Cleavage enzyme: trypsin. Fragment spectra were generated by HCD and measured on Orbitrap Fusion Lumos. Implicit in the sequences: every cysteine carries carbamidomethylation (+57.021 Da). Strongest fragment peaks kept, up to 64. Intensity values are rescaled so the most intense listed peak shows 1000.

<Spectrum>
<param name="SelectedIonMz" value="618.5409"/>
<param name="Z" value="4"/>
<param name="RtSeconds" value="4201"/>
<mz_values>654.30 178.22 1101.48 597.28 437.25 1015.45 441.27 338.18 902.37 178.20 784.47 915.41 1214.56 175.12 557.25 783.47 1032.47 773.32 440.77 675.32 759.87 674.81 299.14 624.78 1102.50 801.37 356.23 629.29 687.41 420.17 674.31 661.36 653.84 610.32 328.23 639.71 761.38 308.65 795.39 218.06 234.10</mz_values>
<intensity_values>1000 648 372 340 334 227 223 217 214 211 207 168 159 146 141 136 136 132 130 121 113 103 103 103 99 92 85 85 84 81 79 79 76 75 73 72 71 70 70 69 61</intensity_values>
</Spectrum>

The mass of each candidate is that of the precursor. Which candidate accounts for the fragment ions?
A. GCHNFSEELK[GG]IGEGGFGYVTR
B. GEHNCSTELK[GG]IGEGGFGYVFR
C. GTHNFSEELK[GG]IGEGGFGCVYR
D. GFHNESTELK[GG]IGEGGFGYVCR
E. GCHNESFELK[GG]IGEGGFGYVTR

The answer is C, GTHNFSEELK[GG]IGEGGFGCVYR. Matching b and y ions: 2 for A, 1 for B, 15 for C, 12 for D and 2 for E.

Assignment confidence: 0.99
Labelled peaks:
- 175.12: y1
- 338.18: y2
- 437.25: y3
- 597.28: y4
- 299.14: y4^2+
- 654.30: y5
- 801.37: y6
- 915.41: y8
- 1101.48: y10
- 1214.56: y11
- 557.25: b5
- 773.32: b7
- 902.37: b8
- 1015.45: b9
- 629.29: b10^2+
- 218.06: int GC
- 328.23: int LK[GG]-CO
- 356.23: int LK[GG]